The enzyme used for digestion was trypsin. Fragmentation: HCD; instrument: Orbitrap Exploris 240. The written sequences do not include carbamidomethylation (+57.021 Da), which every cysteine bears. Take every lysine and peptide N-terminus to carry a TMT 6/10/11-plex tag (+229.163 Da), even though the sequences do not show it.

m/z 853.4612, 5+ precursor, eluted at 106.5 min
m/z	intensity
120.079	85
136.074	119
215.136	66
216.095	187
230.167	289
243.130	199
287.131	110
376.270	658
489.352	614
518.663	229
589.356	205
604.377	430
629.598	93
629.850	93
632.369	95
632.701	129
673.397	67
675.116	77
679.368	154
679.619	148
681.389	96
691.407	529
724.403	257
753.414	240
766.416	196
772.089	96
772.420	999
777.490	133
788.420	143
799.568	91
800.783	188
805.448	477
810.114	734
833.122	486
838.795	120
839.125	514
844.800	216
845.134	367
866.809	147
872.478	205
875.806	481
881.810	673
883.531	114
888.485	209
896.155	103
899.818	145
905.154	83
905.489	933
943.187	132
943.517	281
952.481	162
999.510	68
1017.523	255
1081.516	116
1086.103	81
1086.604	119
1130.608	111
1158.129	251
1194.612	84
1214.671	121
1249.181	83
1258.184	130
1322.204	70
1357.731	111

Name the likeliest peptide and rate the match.
IVKPNGEKPDEFESGISQALLELEM(ox)NSDLK (0.99)

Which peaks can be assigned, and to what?
376.270 = y1 | 489.352 = y2 | 604.377 = y3 | 691.407 = y4 | 805.448 = y5 | 952.481 = y6 | 1081.516 = y7 | 1194.612 = y8 | 799.568 = b3 | 777.490 = b8^2 | 518.663 = b8^3 | 883.531 = b10^2 | 589.356 = b10^3 | 632.369 = b11^3 | 681.389 = b12^3 | 1086.103 = b13^2 | 724.403 = b13^3 | 753.414 = b14^3 | 1158.129 = b15^2 | 772.420 = b15^3 | 1214.671 = b16^2 | 810.114 = b16^3 | 1258.184 = b17^2 | 839.125 = b17^3 | 1322.204 = b18^2 | 881.810 = b18^3 | 1357.731 = b19^2 | 905.489 = b19^3 | 943.187 = b20^3 | 673.397 = y4-H2O | 788.420 = y5-NH3 | 888.485 = y6-CH4SO | 1017.523 = y7-CH4SO | 1130.608 = y8-CH4SO | 1249.181 = b17-H2O^2 | 215.136 = internal LE-CO | 216.095 = internal SQ | 243.130 = internal LE | 287.131 = internal SQA | 120.079 = imm. F | 230.167 = intact tag | 632.701 = b11^3 isotope | 943.517 = b20^3 isotope | 1086.604 = b13^2 isotope

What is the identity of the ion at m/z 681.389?
m/z 681.389 is identified as b12^3, representing the first 12 residues (IVKPNGEKPDEF), charge 3+.

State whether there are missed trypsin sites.
No.